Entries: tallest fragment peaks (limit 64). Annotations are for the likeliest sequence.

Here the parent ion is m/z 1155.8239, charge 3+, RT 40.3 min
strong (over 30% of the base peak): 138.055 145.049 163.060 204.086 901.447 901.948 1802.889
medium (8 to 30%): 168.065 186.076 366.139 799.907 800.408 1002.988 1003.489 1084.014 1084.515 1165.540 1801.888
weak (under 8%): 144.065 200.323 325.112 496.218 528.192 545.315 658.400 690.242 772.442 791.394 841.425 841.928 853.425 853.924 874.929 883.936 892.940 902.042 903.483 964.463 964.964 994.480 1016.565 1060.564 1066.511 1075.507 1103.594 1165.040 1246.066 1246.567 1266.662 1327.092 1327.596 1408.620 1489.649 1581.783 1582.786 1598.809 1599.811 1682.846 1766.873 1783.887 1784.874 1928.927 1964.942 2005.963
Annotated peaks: y4 (545.315) | y5 +L (658.400) | y6 +N (772.442) | y7 +M (903.483) | y8 +I (1016.565) | y9 +S (1103.594) | y10 +Y (1266.662) | b4 (496.218) | b10-NH3 (1165.540) | HexNAc fragment (138.055) | HexNAc fragment (144.065) | HexNAc-2H2O (168.065) | HexNAc-H2O (186.076) | HexNAc (204.086) | HexHexNAc (366.139) | Hex2HexNAc (528.192) | Y0++ (799.907) | Y1++ (901.447) | Y2++ (1002.988) | Y3++ (1084.014) | Y4++ (1165.040) | Y5++ (1246.066) | Y0 (1598.809) | Y1 (1801.888) | Y0++ M+1 (800.408) | Y1++ M+1 (901.948) | Y2++ M+1 (1003.489) | Y3++ M+1 (1084.515) | Y5++ M+1 (1246.567) | Y0 M+1 (1599.811) | Y1 M+1 (1802.889)
Ranking: {"FAN(HexNAc2Hex9)YSIMNLQNRK with an M+2 precursor": "90%"}
PTMs: an N-glycan of composition HexNAc2Hex9 on N3 | Chemical formula: C140H227N23O75S | Calculated mass: 3462.4377 Da | Intensity explained: 76% | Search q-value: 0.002 | From protein: Glutamate receptor ionotropic, NMDA 1 (Grin1, P35438) | Location: 348-360 | Measured neutral mass: 3464.450 Da (M+2 peak)

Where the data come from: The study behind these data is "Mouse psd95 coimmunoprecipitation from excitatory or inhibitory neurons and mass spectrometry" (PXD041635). The sample comes from Mus musculus. The study identifies PSD95-associated proteins in excitatory versus inhibitory neurons of mouse brain. A Cre-dependent PSD95-GFP knock-in was expressed in CaMKII-positive excitatory or vGAT-positive inhibitory neurons, and PSD95 complexes were pulled down with a GFP nanobody for proteomic analysis. The sample: genotype: PSD95-GFP knock-in, Cre in vGAT inhibitory neurons; neuron type: inhibitory; extract: GFP nanobody pull-down of PSD95 complexes. The proteins were cleaved with trypsin. Spectra were recorded on LTQ using HCD fragmentation.